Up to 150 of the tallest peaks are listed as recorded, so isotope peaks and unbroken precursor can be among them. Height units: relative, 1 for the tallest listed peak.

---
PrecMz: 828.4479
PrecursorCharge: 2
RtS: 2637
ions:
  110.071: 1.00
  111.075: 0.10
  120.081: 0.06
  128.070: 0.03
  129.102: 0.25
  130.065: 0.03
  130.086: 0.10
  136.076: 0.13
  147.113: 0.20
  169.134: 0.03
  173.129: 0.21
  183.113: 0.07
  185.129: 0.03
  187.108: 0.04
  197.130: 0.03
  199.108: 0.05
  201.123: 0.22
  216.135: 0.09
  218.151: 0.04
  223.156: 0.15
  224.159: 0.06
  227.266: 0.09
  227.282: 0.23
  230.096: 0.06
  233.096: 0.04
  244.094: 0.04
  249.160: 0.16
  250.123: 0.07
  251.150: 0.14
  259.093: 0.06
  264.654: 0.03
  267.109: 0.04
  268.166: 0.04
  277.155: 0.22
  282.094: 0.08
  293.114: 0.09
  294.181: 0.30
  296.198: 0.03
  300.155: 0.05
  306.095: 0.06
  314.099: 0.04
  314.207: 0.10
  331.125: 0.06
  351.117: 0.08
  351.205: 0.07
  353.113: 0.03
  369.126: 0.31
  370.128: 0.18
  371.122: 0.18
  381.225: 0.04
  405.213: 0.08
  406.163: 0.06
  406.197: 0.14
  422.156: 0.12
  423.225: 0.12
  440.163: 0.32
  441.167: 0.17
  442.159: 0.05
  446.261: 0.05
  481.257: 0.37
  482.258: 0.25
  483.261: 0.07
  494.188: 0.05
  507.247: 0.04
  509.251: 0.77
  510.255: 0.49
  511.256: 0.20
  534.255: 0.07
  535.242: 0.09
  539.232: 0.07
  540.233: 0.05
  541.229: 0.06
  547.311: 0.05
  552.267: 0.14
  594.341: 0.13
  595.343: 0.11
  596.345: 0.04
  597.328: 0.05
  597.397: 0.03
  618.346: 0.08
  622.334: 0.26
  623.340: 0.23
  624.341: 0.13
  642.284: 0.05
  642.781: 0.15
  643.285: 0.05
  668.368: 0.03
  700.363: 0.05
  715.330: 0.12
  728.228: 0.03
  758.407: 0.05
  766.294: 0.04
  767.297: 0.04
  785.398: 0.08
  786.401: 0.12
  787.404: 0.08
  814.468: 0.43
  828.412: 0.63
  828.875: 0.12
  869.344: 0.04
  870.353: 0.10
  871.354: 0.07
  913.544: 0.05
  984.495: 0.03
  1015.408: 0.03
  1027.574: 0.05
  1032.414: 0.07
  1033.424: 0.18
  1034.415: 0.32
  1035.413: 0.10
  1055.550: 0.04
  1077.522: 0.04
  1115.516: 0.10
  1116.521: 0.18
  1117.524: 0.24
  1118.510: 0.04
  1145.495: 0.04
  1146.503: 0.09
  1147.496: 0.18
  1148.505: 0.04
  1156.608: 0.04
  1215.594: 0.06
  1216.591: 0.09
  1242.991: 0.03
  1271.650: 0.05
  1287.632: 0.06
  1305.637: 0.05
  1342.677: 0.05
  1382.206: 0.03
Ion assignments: 147.113 = y1, 218.151 = y2, 446.261 = y4, 547.311 = y5, 618.346 = y6, 814.468 = y8, 913.544 = y9, 1027.574 = y10, 1271.650 = y12, 1342.677 = y13, 201.123 = b2, 314.207 = b3, 129.102 = y1-18, 130.086 = y1-17, 183.113 = b2-18, 296.198 = b3-18, 173.129 = a2
Best candidate: SLLADENVPVATVEAK (0.99)
Modifications: none
Backbone bonds with an ion: 11 of 15
Residues whose order the peaks leave open: S1-L2, D5-E6, P9-V10, V13-E14

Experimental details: enzyme=trypsin. Precursors were fragmented using HCD.